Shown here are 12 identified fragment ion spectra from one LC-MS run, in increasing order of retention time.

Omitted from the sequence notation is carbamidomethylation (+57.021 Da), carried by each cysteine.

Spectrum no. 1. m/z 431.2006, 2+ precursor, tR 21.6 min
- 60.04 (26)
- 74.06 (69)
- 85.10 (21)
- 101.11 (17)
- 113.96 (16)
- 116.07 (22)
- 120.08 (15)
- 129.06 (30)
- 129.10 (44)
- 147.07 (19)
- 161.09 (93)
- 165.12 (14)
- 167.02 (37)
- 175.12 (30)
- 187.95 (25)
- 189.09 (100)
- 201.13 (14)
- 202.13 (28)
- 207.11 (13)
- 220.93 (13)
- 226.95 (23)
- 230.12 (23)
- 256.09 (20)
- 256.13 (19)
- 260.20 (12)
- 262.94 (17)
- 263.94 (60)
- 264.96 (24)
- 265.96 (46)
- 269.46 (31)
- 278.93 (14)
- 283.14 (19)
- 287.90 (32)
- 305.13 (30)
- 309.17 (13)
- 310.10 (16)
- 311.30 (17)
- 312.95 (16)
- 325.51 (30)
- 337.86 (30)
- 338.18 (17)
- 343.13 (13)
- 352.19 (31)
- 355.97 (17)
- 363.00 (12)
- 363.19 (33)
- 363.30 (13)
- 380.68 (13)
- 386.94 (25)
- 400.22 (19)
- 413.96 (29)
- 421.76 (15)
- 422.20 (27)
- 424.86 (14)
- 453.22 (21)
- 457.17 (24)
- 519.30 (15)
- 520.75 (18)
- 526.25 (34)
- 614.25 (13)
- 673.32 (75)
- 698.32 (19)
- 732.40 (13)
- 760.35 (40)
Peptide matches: {"TSFYTDK": "90%"}
Fragment matches: 60.04 imm(S), 74.06 a1, 101.11 imm(K), 120.08 imm(F), 129.10 y1-H2O, 161.09 a2, 189.09 b2, 363.19 y3, 380.68 y6++, 422.20 p-H2O++, 526.25 y4, 673.32 y5, 760.35 y6

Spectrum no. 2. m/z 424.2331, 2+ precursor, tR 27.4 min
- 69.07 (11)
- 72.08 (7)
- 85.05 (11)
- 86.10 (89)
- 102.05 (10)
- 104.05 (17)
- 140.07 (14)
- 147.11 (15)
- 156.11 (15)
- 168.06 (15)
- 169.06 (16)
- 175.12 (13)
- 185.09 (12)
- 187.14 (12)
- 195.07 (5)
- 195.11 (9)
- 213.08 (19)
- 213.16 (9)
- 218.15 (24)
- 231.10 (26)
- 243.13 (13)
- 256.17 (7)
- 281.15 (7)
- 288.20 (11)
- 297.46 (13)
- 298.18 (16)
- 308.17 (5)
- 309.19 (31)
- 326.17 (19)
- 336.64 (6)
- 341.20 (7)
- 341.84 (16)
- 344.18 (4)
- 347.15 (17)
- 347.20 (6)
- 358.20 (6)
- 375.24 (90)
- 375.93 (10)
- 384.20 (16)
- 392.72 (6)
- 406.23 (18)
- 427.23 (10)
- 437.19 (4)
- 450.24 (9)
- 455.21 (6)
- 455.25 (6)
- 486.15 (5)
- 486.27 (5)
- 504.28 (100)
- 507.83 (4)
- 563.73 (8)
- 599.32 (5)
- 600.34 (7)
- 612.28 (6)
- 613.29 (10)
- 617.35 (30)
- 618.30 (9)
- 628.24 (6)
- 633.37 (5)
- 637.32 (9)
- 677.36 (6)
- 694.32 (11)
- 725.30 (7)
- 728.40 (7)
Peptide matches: {"ETIESIR": "90%"}
Fragment matches: 86.10 imm(L/I), 102.05 a1, 213.08 b2-H2O, 231.10 b2, 243.13 internal-IE, 288.20 y2, 309.19 y5++, 326.17 b3-H2O, 344.18 b3, 375.24 y3, 455.21 b4-H2O, 486.27 y4-H2O, 504.28 y4, 600.34 y5-NH3, 617.35 y5

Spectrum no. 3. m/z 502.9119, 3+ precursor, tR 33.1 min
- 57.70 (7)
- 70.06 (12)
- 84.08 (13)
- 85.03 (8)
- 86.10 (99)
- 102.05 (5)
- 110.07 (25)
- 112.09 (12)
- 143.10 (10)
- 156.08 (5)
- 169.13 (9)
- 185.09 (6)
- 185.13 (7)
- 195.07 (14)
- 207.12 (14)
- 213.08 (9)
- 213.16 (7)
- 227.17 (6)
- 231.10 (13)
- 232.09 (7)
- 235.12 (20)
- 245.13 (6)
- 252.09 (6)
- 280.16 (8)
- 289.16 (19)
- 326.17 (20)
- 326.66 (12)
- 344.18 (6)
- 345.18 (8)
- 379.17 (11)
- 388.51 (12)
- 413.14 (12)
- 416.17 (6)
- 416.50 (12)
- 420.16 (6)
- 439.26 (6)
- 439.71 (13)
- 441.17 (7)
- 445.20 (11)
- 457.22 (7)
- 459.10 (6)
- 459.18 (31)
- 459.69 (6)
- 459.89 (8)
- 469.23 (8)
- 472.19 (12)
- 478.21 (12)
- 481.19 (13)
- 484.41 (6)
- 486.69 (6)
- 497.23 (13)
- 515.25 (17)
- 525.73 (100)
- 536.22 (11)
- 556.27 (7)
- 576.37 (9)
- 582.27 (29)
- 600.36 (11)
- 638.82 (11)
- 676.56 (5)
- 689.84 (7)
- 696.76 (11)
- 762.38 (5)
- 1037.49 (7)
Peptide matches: {"ETIIGDEPHPENR": "99%"}
Fragment matches: 70.06 imm(P), 86.10 imm(L/I), 110.07 imm(H), 112.09 imm(R-NH3), 227.17 internal-II, 231.10 b2, 235.12 internal-PH, 289.16 y2, 326.17 b3-H2O, 326.66 y5++, 344.18 b3, 439.26 b4-H2O, 439.71 y7++, 459.89 y12+++, 497.23 y8++, 515.25 y4, 525.73 y9++, 582.27 y10++, 638.82 y11++

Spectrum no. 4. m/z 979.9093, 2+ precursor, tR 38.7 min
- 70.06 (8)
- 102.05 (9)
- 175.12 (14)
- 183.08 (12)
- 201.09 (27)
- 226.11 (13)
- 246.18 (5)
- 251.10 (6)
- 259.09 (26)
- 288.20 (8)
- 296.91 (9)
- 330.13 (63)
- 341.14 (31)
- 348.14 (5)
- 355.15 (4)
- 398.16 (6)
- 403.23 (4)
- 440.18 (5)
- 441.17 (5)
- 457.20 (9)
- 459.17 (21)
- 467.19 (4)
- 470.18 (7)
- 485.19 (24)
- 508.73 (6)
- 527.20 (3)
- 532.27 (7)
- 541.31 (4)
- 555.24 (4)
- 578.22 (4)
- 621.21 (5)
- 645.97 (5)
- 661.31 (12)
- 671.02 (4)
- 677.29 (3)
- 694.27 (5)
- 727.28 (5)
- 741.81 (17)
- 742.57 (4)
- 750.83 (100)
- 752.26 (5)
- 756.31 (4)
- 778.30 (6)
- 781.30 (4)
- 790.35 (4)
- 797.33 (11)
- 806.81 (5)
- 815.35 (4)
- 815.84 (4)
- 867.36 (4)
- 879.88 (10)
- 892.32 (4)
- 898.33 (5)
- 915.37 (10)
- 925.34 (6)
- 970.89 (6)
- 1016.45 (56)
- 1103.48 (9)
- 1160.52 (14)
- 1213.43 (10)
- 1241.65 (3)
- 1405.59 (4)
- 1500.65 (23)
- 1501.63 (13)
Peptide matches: {"(ac)-SAEEPQDGSPEEEEDLR": "99%"}
Fragment matches: 70.06 imm(P), 102.05 a1, 175.12 y1, 183.08 b2-H2O, 201.09 b2, 259.09 internal-EE, 330.13 b3, 341.14 internal-PQD, 398.16 internal-PQDG, 403.23 y3, 459.17 b4, 508.73 y8++, 532.27 y4, 661.31 y5, 741.81 y13-H2O++, 750.83 y13++, 781.30 b7-H2O, 790.35 y6, 815.35 y14++, 879.88 y15++, 915.37 y16++, 925.34 b9-H2O, 970.89 p-H2O++, 1016.45 y8, 1103.48 y9, 1160.52 y10, 1500.65 y13

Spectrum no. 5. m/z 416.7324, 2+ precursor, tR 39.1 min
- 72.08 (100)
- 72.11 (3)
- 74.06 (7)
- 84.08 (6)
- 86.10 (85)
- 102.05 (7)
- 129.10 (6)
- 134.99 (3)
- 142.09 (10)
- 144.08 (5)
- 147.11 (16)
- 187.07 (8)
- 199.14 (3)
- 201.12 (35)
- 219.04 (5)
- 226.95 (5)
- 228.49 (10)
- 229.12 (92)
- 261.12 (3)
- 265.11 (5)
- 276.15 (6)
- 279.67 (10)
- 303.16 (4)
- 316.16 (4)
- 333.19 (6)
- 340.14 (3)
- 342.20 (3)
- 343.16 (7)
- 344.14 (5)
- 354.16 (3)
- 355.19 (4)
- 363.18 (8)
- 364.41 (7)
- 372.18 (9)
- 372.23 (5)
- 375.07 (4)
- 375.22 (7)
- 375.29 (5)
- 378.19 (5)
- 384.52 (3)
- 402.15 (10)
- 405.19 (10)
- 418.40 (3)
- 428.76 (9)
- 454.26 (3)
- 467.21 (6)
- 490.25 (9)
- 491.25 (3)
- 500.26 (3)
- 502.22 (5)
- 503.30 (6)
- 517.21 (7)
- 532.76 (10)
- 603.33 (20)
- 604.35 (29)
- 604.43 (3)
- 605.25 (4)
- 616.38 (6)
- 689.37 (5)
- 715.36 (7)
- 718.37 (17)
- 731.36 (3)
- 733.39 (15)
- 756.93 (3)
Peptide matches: {"VETGIWK": "95%"}
Fragment matches: 72.08 imm(V), 86.10 imm(L/I), 102.05 imm(E), 147.11 y1, 201.12 a2, 229.12 b2, 333.19 y2, 503.30 y4, 604.35 y5, 733.39 y6

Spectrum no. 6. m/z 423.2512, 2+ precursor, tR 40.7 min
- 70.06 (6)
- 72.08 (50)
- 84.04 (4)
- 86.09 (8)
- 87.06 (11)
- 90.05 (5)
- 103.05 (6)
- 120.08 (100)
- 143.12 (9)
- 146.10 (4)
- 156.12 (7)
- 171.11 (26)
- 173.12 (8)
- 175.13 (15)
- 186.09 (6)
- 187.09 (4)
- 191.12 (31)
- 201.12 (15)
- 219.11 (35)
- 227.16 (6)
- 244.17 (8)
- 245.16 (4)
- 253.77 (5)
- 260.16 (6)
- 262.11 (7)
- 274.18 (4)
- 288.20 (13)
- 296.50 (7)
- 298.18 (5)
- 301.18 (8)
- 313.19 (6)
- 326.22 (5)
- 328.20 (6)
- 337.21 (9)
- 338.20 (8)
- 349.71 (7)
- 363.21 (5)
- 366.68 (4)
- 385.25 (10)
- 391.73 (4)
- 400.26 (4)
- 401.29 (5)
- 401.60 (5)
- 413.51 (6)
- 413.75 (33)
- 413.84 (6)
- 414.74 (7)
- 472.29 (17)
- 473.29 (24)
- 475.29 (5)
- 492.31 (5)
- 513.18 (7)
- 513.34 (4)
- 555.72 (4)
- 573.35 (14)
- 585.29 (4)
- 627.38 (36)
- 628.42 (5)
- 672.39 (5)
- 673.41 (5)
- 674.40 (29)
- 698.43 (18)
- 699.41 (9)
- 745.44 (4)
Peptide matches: {"FANIVGPK": "90%"}
Fragment matches: 70.06 imm(P), 72.08 imm(V), 86.09 imm(L/I), 87.06 imm(N), 120.08 imm(F), 186.09 internal-AN, 191.12 a2, 219.11 b2, 244.17 y2, 301.18 y3, 349.71 y7++, 400.26 y4, 414.74 p-NH3++, 513.34 y5, 627.38 y6, 698.43 y7

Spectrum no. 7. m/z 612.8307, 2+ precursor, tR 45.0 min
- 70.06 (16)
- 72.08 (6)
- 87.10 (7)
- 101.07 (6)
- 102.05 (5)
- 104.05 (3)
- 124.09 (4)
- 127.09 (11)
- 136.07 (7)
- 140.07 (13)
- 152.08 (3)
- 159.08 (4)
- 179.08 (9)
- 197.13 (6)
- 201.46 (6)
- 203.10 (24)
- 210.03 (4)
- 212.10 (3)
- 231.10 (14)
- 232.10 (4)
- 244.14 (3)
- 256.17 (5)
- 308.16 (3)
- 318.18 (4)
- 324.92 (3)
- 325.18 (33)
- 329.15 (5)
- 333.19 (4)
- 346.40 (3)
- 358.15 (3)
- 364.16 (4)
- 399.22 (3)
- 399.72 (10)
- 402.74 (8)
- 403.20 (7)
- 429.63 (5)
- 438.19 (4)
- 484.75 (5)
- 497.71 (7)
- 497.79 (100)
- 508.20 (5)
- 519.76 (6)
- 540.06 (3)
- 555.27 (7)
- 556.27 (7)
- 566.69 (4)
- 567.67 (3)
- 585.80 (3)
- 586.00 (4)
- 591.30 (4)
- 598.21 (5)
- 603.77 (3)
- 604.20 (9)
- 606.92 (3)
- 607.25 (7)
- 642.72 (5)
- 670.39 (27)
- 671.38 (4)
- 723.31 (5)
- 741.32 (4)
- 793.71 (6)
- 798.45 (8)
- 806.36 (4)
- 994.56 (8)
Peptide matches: {"TEPVQPDVLAR": "90%"}
Fragment matches: 70.06 imm(P), 72.08 imm(V), 101.07 imm(Q), 197.13 internal-PV, 203.10 a2, 231.10 b2, 325.18 internal-PVQ, 399.22 internal-DVLA, 399.72 y7++, 497.79 y9++, 555.27 b5, 670.39 y6, 798.45 y7, 994.56 y9

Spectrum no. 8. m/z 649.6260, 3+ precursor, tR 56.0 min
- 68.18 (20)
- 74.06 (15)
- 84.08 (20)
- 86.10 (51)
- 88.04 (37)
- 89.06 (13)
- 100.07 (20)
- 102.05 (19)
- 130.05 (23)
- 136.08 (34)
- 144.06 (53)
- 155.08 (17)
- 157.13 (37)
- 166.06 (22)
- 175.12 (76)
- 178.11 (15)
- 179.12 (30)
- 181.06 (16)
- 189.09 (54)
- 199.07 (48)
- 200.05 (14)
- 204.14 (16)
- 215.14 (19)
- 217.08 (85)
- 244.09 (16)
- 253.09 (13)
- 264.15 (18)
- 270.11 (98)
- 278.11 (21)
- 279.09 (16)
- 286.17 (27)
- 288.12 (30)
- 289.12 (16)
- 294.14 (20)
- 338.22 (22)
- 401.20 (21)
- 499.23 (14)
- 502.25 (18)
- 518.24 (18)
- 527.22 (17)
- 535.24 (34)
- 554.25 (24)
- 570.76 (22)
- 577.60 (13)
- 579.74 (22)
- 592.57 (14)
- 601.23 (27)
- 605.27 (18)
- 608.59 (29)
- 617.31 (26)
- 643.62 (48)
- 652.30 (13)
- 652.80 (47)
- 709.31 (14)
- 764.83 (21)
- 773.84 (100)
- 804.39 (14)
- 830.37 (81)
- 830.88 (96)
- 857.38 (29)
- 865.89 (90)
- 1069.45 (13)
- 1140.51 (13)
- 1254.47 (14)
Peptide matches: {"DTALENYAAEHDVPMDR": "99%"}
Fragment matches: 74.06 imm(T), 86.10 imm(L/I), 88.04 a1, 102.05 imm(E), 136.08 imm(Y), 175.12 y1, 189.09 a2, 199.07 b2-H2O, 217.08 b2, 253.09 internal-HD, 270.11 b3-H2O, 278.11 internal-NY, 286.17 internal-TAL, 288.12 b3, 401.20 b4, 518.24 y4, 535.24 y9++, 570.76 y10++, 577.60 y15+++, 617.31 y5, 643.62 p-H2O+++, 652.30 y11++, 709.31 y12++, 764.83 y13-H2O++, 773.84 y13++, 830.37 y14++, 830.88 y14++ isotope, 857.38 y15-NH3++, 865.89 y15++, 1140.51 y10

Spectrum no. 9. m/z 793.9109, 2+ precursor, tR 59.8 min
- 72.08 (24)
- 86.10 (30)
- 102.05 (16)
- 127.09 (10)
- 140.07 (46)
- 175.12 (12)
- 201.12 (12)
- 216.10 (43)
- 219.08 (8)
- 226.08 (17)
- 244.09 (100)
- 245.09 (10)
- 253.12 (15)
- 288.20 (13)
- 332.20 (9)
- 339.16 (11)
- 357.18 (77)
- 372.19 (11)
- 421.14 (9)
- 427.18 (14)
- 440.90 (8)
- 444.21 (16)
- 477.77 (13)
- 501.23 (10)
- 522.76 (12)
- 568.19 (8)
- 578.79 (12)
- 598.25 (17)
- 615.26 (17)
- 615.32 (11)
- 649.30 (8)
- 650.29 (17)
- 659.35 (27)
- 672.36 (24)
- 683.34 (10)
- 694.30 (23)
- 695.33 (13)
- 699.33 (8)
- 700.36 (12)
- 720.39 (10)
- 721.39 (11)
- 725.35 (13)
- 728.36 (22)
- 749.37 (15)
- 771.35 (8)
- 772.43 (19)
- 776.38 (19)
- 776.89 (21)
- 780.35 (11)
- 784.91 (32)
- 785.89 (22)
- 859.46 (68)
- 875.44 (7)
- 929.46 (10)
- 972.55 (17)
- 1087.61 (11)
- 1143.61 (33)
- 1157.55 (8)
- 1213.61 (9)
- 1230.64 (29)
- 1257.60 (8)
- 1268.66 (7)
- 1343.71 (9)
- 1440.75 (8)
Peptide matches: {"NELSGNISLNQELR": "99%"}
Fragment matches: 86.10 imm(L/I), 102.05 imm(E), 175.12 y1, 201.12 internal-LS, 216.10 a2, 226.08 b2-H2O, 244.09 b2, 288.20 y2, 339.16 b3-H2O, 357.18 b3, 372.19 internal-LSGN, 427.18 b4-NH3, 444.21 b4, 477.77 y8-H2O++, 501.23 b5, 598.25 b6-NH3, 615.26 b6, 659.35 y5, 672.36 y12++, 700.36 a7, 728.36 b7, 772.43 y6, 784.91 p-H2O++, 859.46 y7, 972.55 y8, 1143.61 y10, 1213.61 y11-NH3, 1230.64 y11, 1343.71 y12

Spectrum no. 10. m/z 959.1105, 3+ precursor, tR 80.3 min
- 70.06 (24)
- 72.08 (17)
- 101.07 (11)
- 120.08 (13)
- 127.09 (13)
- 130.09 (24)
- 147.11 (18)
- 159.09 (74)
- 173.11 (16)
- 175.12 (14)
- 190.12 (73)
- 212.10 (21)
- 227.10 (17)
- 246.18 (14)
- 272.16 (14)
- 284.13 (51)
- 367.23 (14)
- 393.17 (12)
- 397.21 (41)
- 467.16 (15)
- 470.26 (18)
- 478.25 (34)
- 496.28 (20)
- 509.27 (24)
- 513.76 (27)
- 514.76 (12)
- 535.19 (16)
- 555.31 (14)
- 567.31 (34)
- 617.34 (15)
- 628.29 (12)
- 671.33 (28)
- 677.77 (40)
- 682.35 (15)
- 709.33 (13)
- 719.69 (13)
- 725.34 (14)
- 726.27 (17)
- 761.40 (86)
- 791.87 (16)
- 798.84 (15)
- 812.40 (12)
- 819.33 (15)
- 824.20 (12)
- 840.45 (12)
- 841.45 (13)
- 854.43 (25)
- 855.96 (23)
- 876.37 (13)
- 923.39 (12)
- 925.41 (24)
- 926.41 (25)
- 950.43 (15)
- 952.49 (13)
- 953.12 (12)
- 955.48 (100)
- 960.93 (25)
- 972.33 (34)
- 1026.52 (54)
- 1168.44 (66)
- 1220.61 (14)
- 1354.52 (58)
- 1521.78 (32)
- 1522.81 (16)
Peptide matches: {"DCDHQAMNPVWPGELVAPDGGSGPAAVK": "90%"}
Fragment matches: 70.06 imm(P), 72.08 imm(V), 101.07 imm(Q), 130.09 y1-NH3, 147.11 y1, 159.09 imm(W), 212.10 internal-NP, 246.18 y2, 397.21 internal-PGEL, 478.25 y11++, 496.28 internal-PGELV, 513.76 y12++, 535.19 b9++, 567.31 internal-PGELVA, 677.77 b11++, 761.40 y17++, 819.33 b14++, 854.43 y18++, 925.41 b16++, 952.49 y20++, 953.12 p-H2O+++, 955.48 y11, 960.93 b17++, 972.33 b8, 1026.52 y12, 1168.44 b10, 1354.52 b11, 1521.78 y17

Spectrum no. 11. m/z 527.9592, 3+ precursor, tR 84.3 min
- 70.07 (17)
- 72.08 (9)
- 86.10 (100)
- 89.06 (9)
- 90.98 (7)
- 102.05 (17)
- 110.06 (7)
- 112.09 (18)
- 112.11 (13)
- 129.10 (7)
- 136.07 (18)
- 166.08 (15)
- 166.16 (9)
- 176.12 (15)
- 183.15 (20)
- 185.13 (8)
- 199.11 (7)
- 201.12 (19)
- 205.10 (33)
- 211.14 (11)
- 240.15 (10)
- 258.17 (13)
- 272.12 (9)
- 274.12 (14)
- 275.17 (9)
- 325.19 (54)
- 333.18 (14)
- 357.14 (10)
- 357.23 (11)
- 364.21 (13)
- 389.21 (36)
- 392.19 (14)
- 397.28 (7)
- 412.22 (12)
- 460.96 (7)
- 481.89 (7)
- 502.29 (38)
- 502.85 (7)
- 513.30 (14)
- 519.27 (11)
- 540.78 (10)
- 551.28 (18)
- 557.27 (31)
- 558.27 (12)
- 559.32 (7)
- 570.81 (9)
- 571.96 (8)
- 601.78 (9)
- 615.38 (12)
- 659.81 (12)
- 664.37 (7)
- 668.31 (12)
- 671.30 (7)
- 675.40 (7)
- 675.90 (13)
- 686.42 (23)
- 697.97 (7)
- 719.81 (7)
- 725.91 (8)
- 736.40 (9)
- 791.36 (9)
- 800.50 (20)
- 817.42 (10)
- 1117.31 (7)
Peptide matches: {"MTPLNPELAILGGQK": "99%"}
Fragment matches: 70.07 imm(P), 86.10 imm(L/I), 102.05 imm(E), 205.10 a2, 275.17 y2, 325.19 internal-PLN, 389.21 y4, 502.29 y5, 513.30 y10++, 551.28 internal-PLNPE, 557.27 b5, 615.38 y6, 664.37 internal-PLNPEL, 675.40 y13++, 686.42 y7, 725.91 y14++

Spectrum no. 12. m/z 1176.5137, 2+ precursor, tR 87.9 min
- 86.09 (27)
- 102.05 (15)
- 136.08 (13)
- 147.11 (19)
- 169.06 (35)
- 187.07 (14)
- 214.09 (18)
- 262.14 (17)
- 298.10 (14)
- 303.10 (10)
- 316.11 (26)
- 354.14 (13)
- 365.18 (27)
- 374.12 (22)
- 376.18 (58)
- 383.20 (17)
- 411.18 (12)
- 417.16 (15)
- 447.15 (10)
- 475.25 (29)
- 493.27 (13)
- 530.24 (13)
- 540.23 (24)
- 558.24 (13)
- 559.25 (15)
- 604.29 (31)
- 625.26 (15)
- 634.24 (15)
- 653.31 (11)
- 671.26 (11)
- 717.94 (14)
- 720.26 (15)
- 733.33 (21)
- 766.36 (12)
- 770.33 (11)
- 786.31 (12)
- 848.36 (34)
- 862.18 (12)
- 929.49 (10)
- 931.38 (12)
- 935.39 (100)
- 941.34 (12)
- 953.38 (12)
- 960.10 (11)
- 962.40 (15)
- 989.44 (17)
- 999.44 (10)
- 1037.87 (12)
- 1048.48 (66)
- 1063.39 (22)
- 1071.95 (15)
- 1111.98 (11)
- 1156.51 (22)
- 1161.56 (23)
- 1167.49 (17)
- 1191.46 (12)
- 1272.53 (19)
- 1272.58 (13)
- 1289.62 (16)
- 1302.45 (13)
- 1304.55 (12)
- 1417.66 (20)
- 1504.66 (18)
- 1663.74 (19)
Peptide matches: {"EGEIEMDMQQILSDEEVNDK": "99%"}
Fragment matches: 102.05 a1, 147.11 y1, 169.06 b2-H2O, 187.07 b2, 262.14 y2, 298.10 b3-H2O, 316.11 b3, 374.12 internal-DEE, 376.18 y3, 475.25 y4, 530.24 a5, 540.23 b5-H2O, 558.24 b5, 604.29 y5, 671.26 b6-H2O, 733.33 y6, 766.36 y13-NH3++, 786.31 b7-H2O, 848.36 y7, 935.39 y8, 962.40 y16++, 1048.48 y9, 1063.39 b9, 1111.98 y19++, 1161.56 y10, 1167.49 p-H2O++, 1191.46 b10, 1272.58 y11-NH3, 1289.62 y11, 1304.55 b11, 1417.66 y12, 1504.66 b13, 1663.74 y14

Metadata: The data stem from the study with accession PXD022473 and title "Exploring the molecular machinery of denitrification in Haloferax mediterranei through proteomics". Sample from Haloferax mediterranei ATCC 33500. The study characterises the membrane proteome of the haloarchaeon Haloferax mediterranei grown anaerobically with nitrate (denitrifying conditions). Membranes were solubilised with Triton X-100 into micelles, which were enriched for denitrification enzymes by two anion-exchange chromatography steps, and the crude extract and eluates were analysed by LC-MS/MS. Sample conditions: strain: R-4 (ATCC 33500); material: membrane fraction (detergent micelles); genotype: wild type; treatment: anaerobic with 50 mM nitrate (denitrifying); time: 6 days anaerobic incubation; medium: 20% salt water with 0.5% yeast extract; extract: Triton X-100 solubilised membrane proteins; method: reversed-phase peptide LC, positive ESI QTOF, Auto MS/MS. The proteins had been digested by trypsin. Note that fragmentation was by CID.